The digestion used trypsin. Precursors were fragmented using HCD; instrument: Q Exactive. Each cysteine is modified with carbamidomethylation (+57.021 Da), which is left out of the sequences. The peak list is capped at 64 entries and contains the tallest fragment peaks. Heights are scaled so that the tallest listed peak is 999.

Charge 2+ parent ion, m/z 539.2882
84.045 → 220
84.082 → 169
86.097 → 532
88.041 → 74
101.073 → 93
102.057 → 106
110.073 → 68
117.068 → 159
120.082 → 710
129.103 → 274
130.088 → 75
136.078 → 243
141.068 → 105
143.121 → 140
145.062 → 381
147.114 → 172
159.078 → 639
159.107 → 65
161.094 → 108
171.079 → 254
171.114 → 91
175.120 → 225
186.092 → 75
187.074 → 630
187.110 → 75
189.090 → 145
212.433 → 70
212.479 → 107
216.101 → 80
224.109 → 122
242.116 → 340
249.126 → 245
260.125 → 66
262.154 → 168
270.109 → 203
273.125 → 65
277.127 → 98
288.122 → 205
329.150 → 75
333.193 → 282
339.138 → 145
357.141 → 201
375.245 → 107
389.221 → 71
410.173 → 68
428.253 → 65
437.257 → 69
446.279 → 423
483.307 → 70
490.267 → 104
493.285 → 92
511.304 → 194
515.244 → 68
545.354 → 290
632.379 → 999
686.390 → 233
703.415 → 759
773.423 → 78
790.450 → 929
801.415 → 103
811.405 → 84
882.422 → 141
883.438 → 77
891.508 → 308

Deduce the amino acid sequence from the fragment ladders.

Charge 2+ and m/z 539.2882 put the neutral mass of the precursor at 1076.562 Da.

From a start of water plus a proton (19.018), the y ions read from the C-terminal end:
y1 175.120: +156.102 = R
y2 262.154: +87.034 = S
y3 333.193: +71.039 = A
y4 446.279: +113.086 = L/I
y6 632.379: +186.100 = a gap that may be S + V (this step gives no order)
y7 703.415: +71.036 = A
y8 790.450: +87.035 = S
y9 891.508: +101.058 = T
Remaining mass between the last y ion and MH+: 186.06 = a gap that may be W, or A + D, or E + G (this step gives no order)

The b ions, taken from the N-terminus, build up from a proton (1.007):
b ion 187.074: +186.067 = a gap that may be W, or A + D, or E + G (this step gives no order)
b ion 288.122: +101.048 = T

Reading, N- to C-terminus: (186.067 Da)TSA(186.100 Da)LASR (unresolved stretches are given as masses). Each L may be isoleucine.

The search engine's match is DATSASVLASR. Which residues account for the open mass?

186.067 Da is DA, whose residues add up to 186.064.
186.100 Da is SV, whose residues add up to 186.100.
The peptide's calculated mass is 1076.546 Da.

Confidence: confident
Peak assignments: y1 at 175.12 | y2 at 262.15 | y3 at 333.19 | y4 at 446.28 | y6 at 632.38 | y7 at 703.42 | y8 at 790.45 | y9 at 891.51 | b2 at 187.07 | b3 at 288.12 | y7-NH3 at 686.39 | y8-NH3 at 773.42 | b3-H2O at 270.11 | b4-H2O at 357.14 | a1 at 88.04 | a2 at 159.08 | a3 at 260.13 | TS-CO internal at 161.09 | TS-H2O internal at 171.08 | SV internal at 187.11 | TS internal at 189.09 | Imm-L/I at 86.10